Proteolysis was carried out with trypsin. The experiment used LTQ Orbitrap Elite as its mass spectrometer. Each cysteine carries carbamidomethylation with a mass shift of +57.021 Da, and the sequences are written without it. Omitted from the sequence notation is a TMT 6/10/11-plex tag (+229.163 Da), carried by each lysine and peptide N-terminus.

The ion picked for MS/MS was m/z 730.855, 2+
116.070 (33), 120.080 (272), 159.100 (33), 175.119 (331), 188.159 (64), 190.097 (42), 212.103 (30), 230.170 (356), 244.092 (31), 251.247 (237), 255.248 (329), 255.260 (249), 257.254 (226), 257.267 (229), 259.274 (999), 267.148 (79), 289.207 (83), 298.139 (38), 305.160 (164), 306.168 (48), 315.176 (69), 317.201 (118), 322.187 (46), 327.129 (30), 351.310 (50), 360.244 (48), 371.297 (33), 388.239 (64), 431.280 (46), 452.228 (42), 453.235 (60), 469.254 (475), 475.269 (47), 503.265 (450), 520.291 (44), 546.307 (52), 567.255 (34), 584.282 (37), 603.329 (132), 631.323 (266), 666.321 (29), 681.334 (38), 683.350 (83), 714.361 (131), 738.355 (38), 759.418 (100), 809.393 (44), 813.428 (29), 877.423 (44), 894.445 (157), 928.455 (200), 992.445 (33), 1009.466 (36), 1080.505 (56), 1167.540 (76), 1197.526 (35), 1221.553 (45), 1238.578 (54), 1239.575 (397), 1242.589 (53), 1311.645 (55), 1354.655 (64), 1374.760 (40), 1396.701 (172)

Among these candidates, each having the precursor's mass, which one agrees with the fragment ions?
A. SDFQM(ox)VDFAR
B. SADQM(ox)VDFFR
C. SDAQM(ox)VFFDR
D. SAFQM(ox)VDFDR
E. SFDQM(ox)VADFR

Answer B: SADQM(ox)VDFFR. Matching the b and y ions to the spectrum gives 2 for A, 11 for B, 7 for C, 3 for D and 3 for E.

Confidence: confident, 99%
Interpreted peaks: 120.080 [immonium F], 175.119 [y(1)], 230.170 [cleaved tag], 289.207 [a(1)], 305.160 [y(2)-NH3], 317.201 [b(1)], 322.187 [y(2)], 360.244 [a(2)], 388.239 [b(2)], 452.228 [y(3)-NH3], 469.254 [y(3)], 475.269 [a(3)], 503.265 [b(3)], 567.255 [y(4)-NH3], 584.282 [y(4)], 603.329 [a(4)], 631.323 [b(4)], 666.321 [y(5)-NH3], 683.350 [y(5)], 714.361 [b(5)-CH4SO], 813.428 [b(6)-CH4SO], 877.423 [b(6)], 894.445 [y(7)-CH4SO], 928.455 [b(7)-CH4SO], 992.445 [b(7)], 1009.466 [y(8)-CH4SO], 1080.505 [y(9)-CH4SO]